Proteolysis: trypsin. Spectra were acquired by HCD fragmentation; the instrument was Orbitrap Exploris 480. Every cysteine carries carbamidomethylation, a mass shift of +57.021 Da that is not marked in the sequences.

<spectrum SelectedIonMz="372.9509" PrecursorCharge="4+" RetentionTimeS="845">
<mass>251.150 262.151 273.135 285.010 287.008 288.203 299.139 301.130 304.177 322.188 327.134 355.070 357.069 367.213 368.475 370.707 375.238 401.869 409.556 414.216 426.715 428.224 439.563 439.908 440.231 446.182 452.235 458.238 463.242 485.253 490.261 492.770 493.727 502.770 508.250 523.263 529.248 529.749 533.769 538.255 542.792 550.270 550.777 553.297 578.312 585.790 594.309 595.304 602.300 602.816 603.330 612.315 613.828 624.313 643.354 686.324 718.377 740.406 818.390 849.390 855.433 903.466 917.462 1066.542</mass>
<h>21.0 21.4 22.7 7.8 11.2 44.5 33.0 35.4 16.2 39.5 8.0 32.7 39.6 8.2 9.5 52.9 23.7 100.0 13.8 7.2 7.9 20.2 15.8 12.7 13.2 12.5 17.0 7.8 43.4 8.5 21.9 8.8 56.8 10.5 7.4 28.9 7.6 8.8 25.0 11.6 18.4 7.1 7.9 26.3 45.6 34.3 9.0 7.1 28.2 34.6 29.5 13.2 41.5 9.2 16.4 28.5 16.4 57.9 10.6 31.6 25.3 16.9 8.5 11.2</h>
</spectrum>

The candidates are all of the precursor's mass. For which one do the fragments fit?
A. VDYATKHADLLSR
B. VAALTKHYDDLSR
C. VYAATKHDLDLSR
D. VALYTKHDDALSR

Answer: C
Matching b and y ions: 2 for A, 5 for B, 10 for C and 3 for D.

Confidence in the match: firm
Annotation:
262.151 → y2
375.238 → y3
409.556 → y11³⁺
428.224 → y7²⁺
490.261 → y4
542.792 → y9²⁺
578.312 → y10²⁺
613.828 → y11²⁺
718.377 → y6
855.433 → y7